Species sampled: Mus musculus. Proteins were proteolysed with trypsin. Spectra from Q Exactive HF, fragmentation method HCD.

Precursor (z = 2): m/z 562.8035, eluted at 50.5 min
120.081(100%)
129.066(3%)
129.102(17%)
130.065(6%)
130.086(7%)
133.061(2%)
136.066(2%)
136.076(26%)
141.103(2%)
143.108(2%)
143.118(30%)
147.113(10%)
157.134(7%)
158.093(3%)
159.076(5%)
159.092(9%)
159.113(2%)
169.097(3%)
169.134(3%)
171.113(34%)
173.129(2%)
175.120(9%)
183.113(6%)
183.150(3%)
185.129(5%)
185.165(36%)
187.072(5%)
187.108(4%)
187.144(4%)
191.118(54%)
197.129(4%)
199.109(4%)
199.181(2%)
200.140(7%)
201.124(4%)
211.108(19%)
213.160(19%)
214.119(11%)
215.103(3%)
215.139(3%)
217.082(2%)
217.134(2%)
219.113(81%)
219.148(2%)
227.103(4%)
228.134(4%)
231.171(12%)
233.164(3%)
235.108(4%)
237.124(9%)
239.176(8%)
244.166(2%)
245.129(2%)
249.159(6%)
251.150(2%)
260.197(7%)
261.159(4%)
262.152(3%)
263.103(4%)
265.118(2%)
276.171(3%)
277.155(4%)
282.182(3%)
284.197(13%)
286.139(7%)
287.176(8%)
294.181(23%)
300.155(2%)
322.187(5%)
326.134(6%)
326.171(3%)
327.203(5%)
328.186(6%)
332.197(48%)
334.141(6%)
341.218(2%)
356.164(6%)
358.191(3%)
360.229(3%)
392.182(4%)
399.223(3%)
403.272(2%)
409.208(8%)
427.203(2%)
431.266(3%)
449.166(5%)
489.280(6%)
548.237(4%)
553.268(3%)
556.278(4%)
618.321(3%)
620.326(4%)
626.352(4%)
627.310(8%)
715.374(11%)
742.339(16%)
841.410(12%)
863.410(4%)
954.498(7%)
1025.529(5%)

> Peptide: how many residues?
Residue count: 10.

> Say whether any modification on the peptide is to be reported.
No reportable modification.

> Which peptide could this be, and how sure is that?
1. VALVDAFDFK (99%)

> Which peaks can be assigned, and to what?
120.081: immonium F
129.102: y1-H2O
130.086: y1-NH3
143.118: a2
147.113: y1
171.113: b2
276.171: y2-H2O
277.155: y2-NH3
284.197: b3
286.139: int. VDA
294.181: y2
328.186: int. LVD
334.141: int. DAF
392.182: y3-NH3
399.223: int. ALVD
409.208: y3
449.166: int. DAFD
556.278: y4
627.310: y5
742.339: y6
841.410: y7
954.498: y8
1025.529: y9

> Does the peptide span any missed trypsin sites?
Missed cleavages: none.

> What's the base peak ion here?
Ion immonium F is the peak at m/z 120.081: the immonium ion of phenylalanine.